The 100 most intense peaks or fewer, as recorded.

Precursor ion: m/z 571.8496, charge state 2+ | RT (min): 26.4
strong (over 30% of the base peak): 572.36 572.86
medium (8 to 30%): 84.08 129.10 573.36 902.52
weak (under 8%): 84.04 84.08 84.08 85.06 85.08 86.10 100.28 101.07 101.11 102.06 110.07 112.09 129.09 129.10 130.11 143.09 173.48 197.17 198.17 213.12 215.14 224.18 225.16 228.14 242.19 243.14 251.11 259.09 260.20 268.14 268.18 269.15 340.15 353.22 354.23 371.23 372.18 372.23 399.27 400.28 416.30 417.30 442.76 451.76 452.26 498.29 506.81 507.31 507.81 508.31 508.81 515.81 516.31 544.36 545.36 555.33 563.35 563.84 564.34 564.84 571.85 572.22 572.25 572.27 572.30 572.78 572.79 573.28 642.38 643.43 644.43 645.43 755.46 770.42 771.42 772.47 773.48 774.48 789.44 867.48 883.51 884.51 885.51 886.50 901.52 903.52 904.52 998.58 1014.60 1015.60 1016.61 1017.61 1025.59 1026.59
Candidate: KLEEVQRKL
Confidence: 0.99
Modifications: none; Chemical formula: C50H91N15O15; Monoisotopic mass: 1141.6819 Da; Mass error: +2.4 ppm; Share of listed intensity explained: 12%; Backbone bonds with an ion: 7 of 8; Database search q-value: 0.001; Taxon: Homo sapiens; Neutral mass: 1141.685 Da; Order taken from the database: K8-L9
What each peak is:
260.20 → y2
416.30 → y3
544.36 → y4
643.43 → y5
772.47 → y6
901.52 → y7
1014.60 → y8
242.19 → b2
371.23 → b3
883.51 → b7
399.27 → y3-NH3
224.18 → b2-H2O
225.16 → b2-NH3
353.22 → b3-H2O
101.11 → a1
571.85 → prec 2+
84.04 → immonium E-H2O
84.08 → immonium K-NH3
86.10 → immonium L/I
101.07 → immonium Q
102.06 → immonium E
112.09 → immonium R-NH3
85.08 → immonium K-NH3 isotope
400.28 → y3-NH3 isotope
417.30 → y3 isotope

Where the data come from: The sample derives from Homo sapiens. Recorded for this sample: run type: fraction series; strain: SK-N-MC expressing HLA-A*02:01; material: cells; health: Ewing sarcoma; treatment: interferon gamma; dose: 100 IU/mL; time: 24 h; extract: HLA class I peptides (bb7.2 immunoprecipitation); fraction: 3. Protease treatment was omitted before the peptides were measured. Fragmentation by HCD; spectra measured on Orbitrap Fusion.